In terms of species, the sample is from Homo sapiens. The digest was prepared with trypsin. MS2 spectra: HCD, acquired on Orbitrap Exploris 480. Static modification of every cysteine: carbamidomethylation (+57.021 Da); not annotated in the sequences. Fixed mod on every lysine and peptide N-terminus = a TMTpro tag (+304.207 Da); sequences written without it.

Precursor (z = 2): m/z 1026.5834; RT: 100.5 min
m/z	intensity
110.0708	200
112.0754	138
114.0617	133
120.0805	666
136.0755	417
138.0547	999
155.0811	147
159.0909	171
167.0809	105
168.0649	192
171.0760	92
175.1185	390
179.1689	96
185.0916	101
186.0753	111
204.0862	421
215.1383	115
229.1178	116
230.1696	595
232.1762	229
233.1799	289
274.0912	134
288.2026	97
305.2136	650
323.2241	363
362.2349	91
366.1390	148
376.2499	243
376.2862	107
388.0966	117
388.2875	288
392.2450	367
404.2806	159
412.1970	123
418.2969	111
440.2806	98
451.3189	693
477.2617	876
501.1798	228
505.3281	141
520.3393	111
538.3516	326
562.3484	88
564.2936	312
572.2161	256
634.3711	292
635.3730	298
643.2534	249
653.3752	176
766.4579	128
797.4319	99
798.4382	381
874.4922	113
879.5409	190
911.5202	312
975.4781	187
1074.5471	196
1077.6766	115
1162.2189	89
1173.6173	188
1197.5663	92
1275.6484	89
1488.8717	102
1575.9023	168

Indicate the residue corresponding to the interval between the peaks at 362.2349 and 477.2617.
Difference 115.0268, in line with aspartate (D) (residue mass 115.0269).

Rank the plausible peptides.
GDSPWQVVLLDSK
How sure: almost certain, 99%

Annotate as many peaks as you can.
159.0909 imm W; 305.2136 intact tag; 362.2349 b1; 412.1970 int. PWQ; 451.3189 y1; 477.2617 b2; 520.3393 y2-H2O; 538.3516 y2; 564.2936 b3; 635.3730 y3-H2O; 653.3752 y3; 766.4579 y4; 879.5409 y5; 975.4781 b6; 1074.5471 b7; 1077.6766 y7; 1173.6173 b8; 1488.8717 y10; 1575.9023 y11